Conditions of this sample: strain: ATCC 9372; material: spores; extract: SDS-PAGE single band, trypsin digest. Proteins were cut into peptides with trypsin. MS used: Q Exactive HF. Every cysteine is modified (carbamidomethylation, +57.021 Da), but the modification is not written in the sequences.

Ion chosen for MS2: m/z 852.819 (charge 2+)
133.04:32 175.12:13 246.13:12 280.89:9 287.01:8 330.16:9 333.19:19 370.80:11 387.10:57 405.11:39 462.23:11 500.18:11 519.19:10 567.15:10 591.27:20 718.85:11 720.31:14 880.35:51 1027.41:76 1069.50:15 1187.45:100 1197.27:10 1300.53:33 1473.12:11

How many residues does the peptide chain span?
Peptide length = 13 residues.

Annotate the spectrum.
{"y1": 175.12, "y3": 333.19, "y4": 462.23, "y5": 591.27, "y6": 720.31, "y7": 880.35, "y8": 1027.41, "y9": 1187.45, "y10": 1300.53, "b3": 405.11, "b3-H2O": 387.10, "b4-H2O": 500.18, "imm C(cam)": 133.04}

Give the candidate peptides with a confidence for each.
EDCLCFCEEEASR (confidence 0.99)

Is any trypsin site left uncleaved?
The peptide contains none.

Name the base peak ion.
You are looking at y9 at m/z 1187.45, which corresponds to the last 9 residues (CFCEEEASR), charge 1+.

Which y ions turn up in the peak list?
y1, y3, y4, y5, y6, y7, y8, y9 and y10.

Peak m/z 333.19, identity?
For m/z 333.19, the assignment is y3: the last 3 residues (ASR), charge 1+.